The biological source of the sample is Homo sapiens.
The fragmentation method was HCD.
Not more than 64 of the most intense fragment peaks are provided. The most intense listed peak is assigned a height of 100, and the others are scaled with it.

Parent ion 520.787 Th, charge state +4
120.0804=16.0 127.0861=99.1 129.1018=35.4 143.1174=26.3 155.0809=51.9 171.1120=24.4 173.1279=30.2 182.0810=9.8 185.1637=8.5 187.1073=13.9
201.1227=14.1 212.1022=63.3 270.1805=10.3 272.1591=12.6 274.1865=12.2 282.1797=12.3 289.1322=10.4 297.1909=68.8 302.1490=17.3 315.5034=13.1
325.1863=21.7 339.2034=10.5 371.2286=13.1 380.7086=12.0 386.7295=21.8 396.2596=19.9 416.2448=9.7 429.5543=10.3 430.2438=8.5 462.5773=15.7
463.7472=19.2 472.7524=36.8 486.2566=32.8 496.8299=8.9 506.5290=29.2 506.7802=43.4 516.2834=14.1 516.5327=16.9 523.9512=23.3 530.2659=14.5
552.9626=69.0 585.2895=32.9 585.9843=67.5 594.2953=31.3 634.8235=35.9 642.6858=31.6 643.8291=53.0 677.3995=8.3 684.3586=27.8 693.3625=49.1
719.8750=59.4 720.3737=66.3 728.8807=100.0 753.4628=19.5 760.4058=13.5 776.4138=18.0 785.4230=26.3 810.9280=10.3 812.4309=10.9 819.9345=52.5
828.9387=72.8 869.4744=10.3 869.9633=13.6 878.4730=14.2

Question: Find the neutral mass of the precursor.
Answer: In daltons, 2079.119, from (m/z − 1.00728) × 4.

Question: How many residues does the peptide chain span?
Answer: It has 20 residues.

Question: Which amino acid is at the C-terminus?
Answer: Arginine (R).

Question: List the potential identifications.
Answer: GPGLVSIAVVQDGDGRREVR, probability 99%

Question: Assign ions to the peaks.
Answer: y2 at 274.19 | y6^2+ at 386.73 | y8^2+ at 472.75 | y8^3+ at 315.50 | y9^2+ at 530.27 | y10^2+ at 594.30 | y11^2+ at 643.83 | y11^3+ at 429.55 | y12^2+ at 693.36 | y12^3+ at 462.58 | y13^2+ at 728.88 | y13^3+ at 486.26 | y14^2+ at 785.42 | y14^3+ at 523.95 | y15^2+ at 828.94 | y15^3+ at 552.96 | y16^2+ at 878.47 | y16^3+ at 585.98 | y18^3+ at 642.69 | y19^4+ at 506.53 | b2 at 155.08 | b3 at 212.10 | b4 at 325.19 | y7-H2O at 869.47 | y8-H2O^2+ at 463.75 | y10-H2O^2+ at 585.29 | y11-H2O^2+ at 634.82 | y12-H2O^2+ at 684.36 | y13-H2O^2+ at 719.88 | y13-NH3^2+ at 720.37 | y14-H2O^2+ at 776.41 | y15-H2O^2+ at 819.93 | y16-NH3^2+ at 869.96 | b8-H2O at 677.40 | a2 at 127.09 | a4 at 297.19 | parent-H2O^4+ at 516.28 | parent-NH3^4+ at 516.53 | int GL-CO at 143.12 | int GL at 171.11 | int SI-CO at 173.13 | int VS at 187.11 | int SI at 201.12 | int GLV at 270.18 | int SIA at 272.16 | int VSIA at 371.23 | y19^4+ isotope at 506.78